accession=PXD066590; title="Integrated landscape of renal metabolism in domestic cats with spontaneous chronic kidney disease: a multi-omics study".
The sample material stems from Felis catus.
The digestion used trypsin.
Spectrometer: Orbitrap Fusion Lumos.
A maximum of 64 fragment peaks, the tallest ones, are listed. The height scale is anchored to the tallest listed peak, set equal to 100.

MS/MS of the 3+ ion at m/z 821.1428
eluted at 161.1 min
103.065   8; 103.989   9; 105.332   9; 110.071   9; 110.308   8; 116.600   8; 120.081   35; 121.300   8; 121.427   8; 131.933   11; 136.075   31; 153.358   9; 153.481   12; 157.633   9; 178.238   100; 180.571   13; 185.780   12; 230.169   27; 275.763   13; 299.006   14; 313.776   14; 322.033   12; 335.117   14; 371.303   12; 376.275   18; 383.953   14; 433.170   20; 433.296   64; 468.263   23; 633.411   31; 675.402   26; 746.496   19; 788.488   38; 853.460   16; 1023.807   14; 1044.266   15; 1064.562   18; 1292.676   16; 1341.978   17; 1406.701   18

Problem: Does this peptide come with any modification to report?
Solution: Yes, the peptide carries a TMT 6/10/11-plex tag on the N-terminus, oxidation on M6 and a TMT 6/10/11-plex tag on K18.

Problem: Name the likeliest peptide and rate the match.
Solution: [TMT6plex]-AFQVLM[Oxidation]ELDNPVLISLGK[TMT6plex] (very high, 99%)

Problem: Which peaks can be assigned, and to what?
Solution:
mz,ion
376.275,y1
433.296,y2
633.411,y4
746.496,y5
675.402,b4
788.488,b5
1064.562,b7
1292.676,b9
120.081,F immonium
230.169,whole tag

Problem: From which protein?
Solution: Phospholysine phosphohistidine inorganic pyrophosphate phosphatase (LHPP, A0ABI7WQA4), residues 138 to 155.

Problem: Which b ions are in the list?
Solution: b4, b5, b7 and b9.

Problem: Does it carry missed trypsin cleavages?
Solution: No missed sites.